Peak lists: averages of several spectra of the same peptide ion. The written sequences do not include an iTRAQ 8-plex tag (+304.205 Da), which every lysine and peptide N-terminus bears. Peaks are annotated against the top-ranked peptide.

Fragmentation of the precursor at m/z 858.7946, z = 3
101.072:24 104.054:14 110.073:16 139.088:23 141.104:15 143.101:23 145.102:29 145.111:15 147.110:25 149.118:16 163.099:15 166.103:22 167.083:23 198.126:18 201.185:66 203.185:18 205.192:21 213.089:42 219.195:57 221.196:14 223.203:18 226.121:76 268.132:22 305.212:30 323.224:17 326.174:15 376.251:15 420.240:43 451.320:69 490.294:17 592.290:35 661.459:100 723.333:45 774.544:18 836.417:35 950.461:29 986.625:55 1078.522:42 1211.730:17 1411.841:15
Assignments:
451.320 y1 +K
661.459 y3 +PL
774.544 y4 +I
986.625 y6 +PD
1211.730 y8 +PQ
420.240 b1 +N(deam)
592.290 b3 +GD
723.333 b4 +M
836.417 b5 +L
950.461 b6 +N
1078.522 b7 +Q
198.126 int QP-CO
213.089 int PD
226.121 int QP
326.174 int PDI
101.072 immonium Q
104.054 immonium M
305.212 tag ion
Sequence: N(deam)GDMLNQPSTPQPDIPLK
Confidence in the match: firm, 99%
Could also be: n/a
Mods: deamidation on N1 | Share of listed intensity explained: 58% | Source protein: Uncharacterized protein YhhA (yhhA, P0ADX7) | Protein positions: 125-142 | Taxon: Escherichia coli

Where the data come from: Organism: Escherichia coli. Which fragmentation method? HCD.